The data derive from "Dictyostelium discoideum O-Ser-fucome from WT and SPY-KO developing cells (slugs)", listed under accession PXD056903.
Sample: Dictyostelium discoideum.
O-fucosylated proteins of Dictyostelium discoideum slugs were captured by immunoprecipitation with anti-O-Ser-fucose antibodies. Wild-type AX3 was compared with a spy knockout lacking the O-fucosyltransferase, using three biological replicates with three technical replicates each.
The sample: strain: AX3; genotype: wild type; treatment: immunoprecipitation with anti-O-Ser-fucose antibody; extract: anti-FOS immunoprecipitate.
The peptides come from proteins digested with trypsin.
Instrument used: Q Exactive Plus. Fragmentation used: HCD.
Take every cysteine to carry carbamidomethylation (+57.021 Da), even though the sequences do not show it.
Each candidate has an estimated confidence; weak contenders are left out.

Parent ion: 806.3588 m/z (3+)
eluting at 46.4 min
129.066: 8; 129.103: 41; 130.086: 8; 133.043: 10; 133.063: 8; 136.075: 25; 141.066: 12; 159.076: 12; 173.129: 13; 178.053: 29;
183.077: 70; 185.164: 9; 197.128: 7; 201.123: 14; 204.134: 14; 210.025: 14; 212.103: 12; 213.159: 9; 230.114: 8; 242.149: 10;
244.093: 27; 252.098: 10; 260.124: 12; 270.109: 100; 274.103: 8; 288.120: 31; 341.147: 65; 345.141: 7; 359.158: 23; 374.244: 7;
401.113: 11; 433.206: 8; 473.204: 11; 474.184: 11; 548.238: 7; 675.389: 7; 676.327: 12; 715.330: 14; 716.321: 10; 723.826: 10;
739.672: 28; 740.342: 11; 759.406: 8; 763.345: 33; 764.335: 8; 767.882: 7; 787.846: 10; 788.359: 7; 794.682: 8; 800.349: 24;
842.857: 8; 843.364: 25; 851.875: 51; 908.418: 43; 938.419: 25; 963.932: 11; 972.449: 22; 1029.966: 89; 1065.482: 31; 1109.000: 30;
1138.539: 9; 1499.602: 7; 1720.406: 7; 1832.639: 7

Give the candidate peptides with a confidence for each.
(ac)-SASADQIQECFSIFDKDNDGK
Chance of being right: 99%

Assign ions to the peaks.
129.103: y1-H2O | 130.086: y1-NH3 | 133.043: imm(C(cam)) | 141.066: internal AS-H2O | 159.076: internal AS | 173.129: internal SI-CO | 183.077: b2-H2O | 201.123: internal SI | 204.134: y2 | 212.103: internal ASA-H2O | 230.114: internal ASA | 242.149: internal QI | 244.093: internal DQ | 260.124: a3 | 270.109: b3-H2O | 274.103: internal SAD | 288.120: b3 | 341.147: b4-H2O | 345.141: internal ASAD | 359.158: b4 | 433.206: y4 | 473.204: internal DKDN | 474.184: b5 | 548.238: y5 | 676.327: y6 | 715.330: b7 | 739.672: y19(3+) | 763.345: y20(3+) | 787.846: y13(2+) | 800.349: parent-H2O(3+) | 843.364: y14-NH3(2+) | 851.875: y14(2+) | 908.418: y15(2+) | 938.419: y8 | 963.932: y16-NH3(2+) | 972.449: y16(2+) | 1029.966: y17(2+) | 1065.482: y18(2+) | 1109.000: y19(2+) | 1138.539: y10